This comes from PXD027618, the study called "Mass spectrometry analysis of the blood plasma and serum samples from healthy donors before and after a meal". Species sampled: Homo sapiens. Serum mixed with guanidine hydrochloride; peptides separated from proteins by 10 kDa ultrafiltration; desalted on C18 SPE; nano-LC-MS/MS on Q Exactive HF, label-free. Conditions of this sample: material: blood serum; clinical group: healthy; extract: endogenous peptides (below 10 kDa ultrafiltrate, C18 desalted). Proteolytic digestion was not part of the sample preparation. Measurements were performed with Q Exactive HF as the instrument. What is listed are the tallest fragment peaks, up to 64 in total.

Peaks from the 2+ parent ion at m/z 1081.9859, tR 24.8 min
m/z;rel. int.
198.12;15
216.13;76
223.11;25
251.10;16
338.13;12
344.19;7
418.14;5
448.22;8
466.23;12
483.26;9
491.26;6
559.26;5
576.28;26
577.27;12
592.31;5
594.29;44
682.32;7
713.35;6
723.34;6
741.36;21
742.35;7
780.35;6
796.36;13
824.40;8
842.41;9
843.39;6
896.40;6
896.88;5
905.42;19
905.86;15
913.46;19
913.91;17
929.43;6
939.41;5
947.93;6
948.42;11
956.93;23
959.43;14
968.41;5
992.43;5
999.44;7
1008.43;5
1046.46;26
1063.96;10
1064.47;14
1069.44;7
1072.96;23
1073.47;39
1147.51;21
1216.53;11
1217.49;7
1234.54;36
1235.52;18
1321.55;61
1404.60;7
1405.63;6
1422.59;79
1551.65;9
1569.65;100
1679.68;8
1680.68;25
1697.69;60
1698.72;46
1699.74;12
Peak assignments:
y6 682.32
y7 796.36
y8 959.43
y9 1046.46
y10 1147.51
y11 1234.54
y12 1321.55
y13 1422.59
y17^2 956.93
b2 251.10
b3 338.13
b4 466.23
b5 594.29
b6 741.36
b7 842.41
b8 929.43
b10^2 559.26
b16^2 905.42
b18^2 999.44
y11-H2O 1216.53
y11-NH3 1217.49
y13-H2O 1404.60
y14-H2O 1551.65
y17-H2O^2 947.93
y17-NH3^2 948.42
b4-H2O 448.22
b5-H2O 576.28
b5-NH3 577.27
b6-H2O 723.34
b7-H2O 824.40
b16-H2O^2 896.40
b16-NH3^2 896.88
a2 223.11
p-H2O^2 1072.96
p-NH3^2 1073.47
int SK-H2O 198.12
int SK 216.13
int SKQ 344.19
int SKQF 491.26
Proposed sequence: SYSKQFTSSTSYNRGDSTF
Posterior probability: 0.99
Could also be: n/a
Share of listed intensity explained: 64%
Bonds covered: 14 of 18
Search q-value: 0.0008
Protein's organism: Homo sapiens
Residues whose order the peaks leave open: S1-Y2, R14-D16, S17-T18